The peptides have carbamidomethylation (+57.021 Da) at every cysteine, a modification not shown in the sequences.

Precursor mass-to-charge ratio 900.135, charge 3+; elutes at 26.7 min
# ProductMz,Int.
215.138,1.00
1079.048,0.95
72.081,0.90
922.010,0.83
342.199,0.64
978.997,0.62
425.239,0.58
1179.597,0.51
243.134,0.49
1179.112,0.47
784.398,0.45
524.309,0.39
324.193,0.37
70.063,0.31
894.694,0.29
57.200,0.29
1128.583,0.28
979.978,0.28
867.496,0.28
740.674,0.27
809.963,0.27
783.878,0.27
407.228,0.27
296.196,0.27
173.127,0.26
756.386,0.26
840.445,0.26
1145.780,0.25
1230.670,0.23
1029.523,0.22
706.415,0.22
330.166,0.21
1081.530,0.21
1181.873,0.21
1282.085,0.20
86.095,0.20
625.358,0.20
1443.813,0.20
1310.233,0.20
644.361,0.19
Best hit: ELVTVTVYNLGTAINTLSSEFDRR
Est. probability: 0.90
Measured neutral mass: 2697.383 Da
Marked peaks:
m/z 840.445: y15²⁺
m/z 978.997: y17²⁺
m/z 1079.048: y19²⁺
m/z 1128.583: y20²⁺
m/z 1179.112: y21²⁺
m/z 243.134: b2
m/z 342.199: b3
m/z 324.193: b3-H2O
m/z 425.239: b4-H2O
m/z 524.309: b5-H2O
m/z 625.358: b6-H2O
m/z 215.138: a2
m/z 72.081: imm V
m/z 86.095: imm L/I

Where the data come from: Organism: Sus scrofa domesticus. Sample details: strain: Large White x Landrace crossbred sows; time: day 6 after onset of estrus or insemination; method: Agilent 6550 Q-TOF, reversed-phase C18, positive ESI, auto MS/MS. Protease for the digest: trypsin. Fragment ions were generated by CID.